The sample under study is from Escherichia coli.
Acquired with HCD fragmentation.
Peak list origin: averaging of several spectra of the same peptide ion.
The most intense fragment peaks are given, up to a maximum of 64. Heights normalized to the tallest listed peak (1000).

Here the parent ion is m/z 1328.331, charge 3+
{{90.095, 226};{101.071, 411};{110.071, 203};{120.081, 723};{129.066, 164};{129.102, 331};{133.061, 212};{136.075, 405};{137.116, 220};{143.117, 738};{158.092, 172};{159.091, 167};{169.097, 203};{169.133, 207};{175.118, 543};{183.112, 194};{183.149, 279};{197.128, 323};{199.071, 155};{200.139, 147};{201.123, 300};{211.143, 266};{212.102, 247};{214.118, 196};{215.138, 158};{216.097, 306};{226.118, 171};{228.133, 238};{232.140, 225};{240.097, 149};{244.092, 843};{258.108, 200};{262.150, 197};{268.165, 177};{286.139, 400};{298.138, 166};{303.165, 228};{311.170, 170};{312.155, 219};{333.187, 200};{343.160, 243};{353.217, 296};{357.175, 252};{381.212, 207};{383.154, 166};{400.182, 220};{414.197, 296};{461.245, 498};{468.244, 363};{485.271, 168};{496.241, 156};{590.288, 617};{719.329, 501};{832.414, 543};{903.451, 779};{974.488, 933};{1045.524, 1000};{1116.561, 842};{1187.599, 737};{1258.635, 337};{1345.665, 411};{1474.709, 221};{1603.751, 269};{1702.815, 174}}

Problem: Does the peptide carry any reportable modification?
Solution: No, nothing to report.

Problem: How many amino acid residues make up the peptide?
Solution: A total of 39 residues.

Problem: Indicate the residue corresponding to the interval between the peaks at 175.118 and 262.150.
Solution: The residue matching the gap of 87.032 is serine (S), residue mass 87.032.

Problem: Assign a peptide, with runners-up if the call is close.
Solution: GIDQVGLAVAEMDRVTQQNAALVEESAAAAAALEEQASR
Confidence: 0.99

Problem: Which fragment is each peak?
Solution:
101.071 → Imm-Q
143.117 → a2
158.092 → y1-NH3
175.118 → y1
183.112 → internal-VT-H2O
200.139 → internal-QV-CO
201.123 → internal-VT
214.118 → internal-AAA
216.097 → internal-DQ-CO
228.133 → internal-QV
240.097 → internal-EQ-H2O
244.092 → internal-DQ
258.108 → internal-EQ
262.150 → y2
286.139 → b3
333.187 → y3
343.160 → internal-DQV
357.175 → internal-IDQ
400.182 → internal-DQVG
414.197 → b4
461.245 → y4
496.241 → b5-NH3
590.288 → y5
719.329 → y6
832.414 → y7
903.451 → y8
974.488 → y9
1045.524 → y10
1116.561 → y11
1187.599 → y12
1258.635 → y13
1345.665 → y14
1474.709 → y15
1603.751 → y16
1702.815 → y17

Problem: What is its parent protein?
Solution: Methyl-accepting chemotaxis protein I (tsr, P02942), residues 469 to 507.

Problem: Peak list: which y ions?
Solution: y1, y2, y3, y4, y5, y6, y7, y8, y9, y10, y11, y12, y13, y14, y15, y16 and y17.

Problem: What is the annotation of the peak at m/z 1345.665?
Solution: Peak m/z 1345.665 -> y14: the last 14 residues (SAAAAAALEEQASR), charge 1+.